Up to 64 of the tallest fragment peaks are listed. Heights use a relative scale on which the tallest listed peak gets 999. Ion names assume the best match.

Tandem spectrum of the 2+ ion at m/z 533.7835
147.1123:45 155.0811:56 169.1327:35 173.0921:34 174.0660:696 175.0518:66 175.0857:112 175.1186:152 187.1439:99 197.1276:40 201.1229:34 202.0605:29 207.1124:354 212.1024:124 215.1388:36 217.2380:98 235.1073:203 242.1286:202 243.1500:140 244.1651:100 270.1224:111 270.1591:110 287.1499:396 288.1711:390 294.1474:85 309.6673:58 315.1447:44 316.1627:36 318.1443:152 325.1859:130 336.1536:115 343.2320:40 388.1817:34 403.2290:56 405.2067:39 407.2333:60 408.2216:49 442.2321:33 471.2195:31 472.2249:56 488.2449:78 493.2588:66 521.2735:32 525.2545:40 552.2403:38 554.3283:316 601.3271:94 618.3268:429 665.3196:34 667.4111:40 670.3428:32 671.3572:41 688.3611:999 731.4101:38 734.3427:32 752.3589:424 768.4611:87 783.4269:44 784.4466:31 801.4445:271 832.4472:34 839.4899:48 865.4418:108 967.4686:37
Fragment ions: 147.11 [y1] | 294.15 [y2] | 407.23 [y3] | 521.27 [y4] | 618.33 [y5] | 309.67 [y5^2] | 731.41 [y6] | 235.11 [b2] | 336.15 [b3] | 343.23 [y3-64] | 554.33 [y5-64] | 667.41 [y6-64] | 768.46 [y7-64] | 408.22 [y7-17^2] | 318.14 [b3-18] | 207.11 [a2] | 325.19 [internal LPN] | 472.22 [internal PNIM(ox)]
Potential peptides:
1. YATLPNIM(ox)K (prob. 99%)
Molecular formula: C48H79N11O14S; Monoisotopic mass: 1065.5529 Da; Bond coverage: 7 of 8; Protein: Electron transfer flavoprotein subunit beta (ETFB, P38117); Protein positions: 192-200; Species: Homo sapiens; Neutral mass: 1065.552 Da; Order taken from the database: Y1-A2

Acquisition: The sample originates from Homo sapiens. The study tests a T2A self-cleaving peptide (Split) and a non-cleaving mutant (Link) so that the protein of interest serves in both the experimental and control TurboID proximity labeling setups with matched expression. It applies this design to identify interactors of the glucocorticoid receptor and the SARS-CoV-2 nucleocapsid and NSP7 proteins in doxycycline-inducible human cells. Recorded for this sample: material: cells; extract: streptavidin pull-down of biotinylated proteins. The enzyme used for digestion was trypsin. Instrument for these spectra: Q Exactive HF. Fragment peaks have been charge-reduced to 1+ wherever their charge could be determined.